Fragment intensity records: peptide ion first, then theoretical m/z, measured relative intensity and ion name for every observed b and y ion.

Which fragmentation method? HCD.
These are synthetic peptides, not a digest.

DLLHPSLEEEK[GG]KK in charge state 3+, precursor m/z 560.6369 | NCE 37
138.108 1 y2++
147.113 24 y1+
229.118 66 b2+
240.134 5 b4++
259.176 3 y3++
275.208 26 y2+
323.698 3 y4++
342.202 3 b3+
388.219 4 y5++
452.740 5 y6++
453.240 2 b8++
479.261 41 b4+
509.282 10 y7++
517.346 32 y3+
552.798 18 y8++
601.325 100 y9++
646.388 24 y4+
663.346 17 b6+
669.854 17 y10++
775.431 36 y5+
776.430 20 b7+
904.473 32 y6+
905.473 18 b8+
1017.557 18 y7+
1034.515 5 b9+
1104.589 39 y8+
1201.642 40 y9+

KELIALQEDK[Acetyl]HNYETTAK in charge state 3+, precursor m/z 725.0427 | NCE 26
147.113 14 y1+
218.150 11 y2+
258.145 13 b2+
319.198 4 y3+
371.229 16 b3+
420.245 19 y4+
482.230 13 y8++
484.313 17 b4+
555.350 11 b5+
567.283 49 y9++
624.796 15 y10++
668.434 6 b6+
674.367 4 b11++
689.318 5 y11++
712.351 12 y6+
731.388 4 b12++
753.347 13 y12++
809.889 47 y13++
826.394 23 y7+
845.408 100 y14++
877.441 12 b14++
901.950 51 y15++
927.965 4 b15++
958.492 77 y16++
963.453 19 y8+
978.489 3 b16++
1014.008 13 b17++
1023.013 93 y17++
1040.562 16 b9+
1133.559 5 y9+
1210.668 4 b10+
1248.585 6 y10+
1377.628 5 y11+

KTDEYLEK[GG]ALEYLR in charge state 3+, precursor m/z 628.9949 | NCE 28
173.092 1 b3++
175.119 16 y1+
230.150 2 b2+
288.203 7 y2+
345.177 5 b3+
347.200 3 y5++
451.266 34 y3+
474.219 8 b4+
503.788 26 y7++
561.277 21 b8++
568.309 13 y8++
580.309 70 y4+
596.796 18 b9++
624.851 7 y9++
637.283 25 b5+
653.338 12 b10++
693.393 100 y5+
706.383 5 y10++
717.859 5 b11++
750.367 37 b6+
764.430 92 y6+
770.904 2 y11++
828.417 8 y12++
878.941 20 y13++
879.409 52 b7+
1006.568 19 y7+
1121.547 5 b8+
1135.611 9 y8+
1192.584 6 b9+

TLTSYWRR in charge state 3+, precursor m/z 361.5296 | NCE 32
175.119 40 y1+
215.139 11 b2+
259.153 4 y3++
340.685 9 y4++
384.201 27 y5++
434.725 100 y6++
491.267 19 y7++
517.299 5 y3+
767.395 4 y5+

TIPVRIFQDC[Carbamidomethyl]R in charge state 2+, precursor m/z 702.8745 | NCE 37
175.119 21 y1+
215.139 7 b2+
335.150 100 y2+
450.177 3 y3+
547.282 1 y8++
567.361 4 b5+
578.235 2 y4+
595.809 17 y9++
652.351 2 y10++
725.304 8 y5+
827.514 1 b7+
838.388 10 y6+
955.572 4 b8+
1070.599 36 b9+
1190.610 2 y9+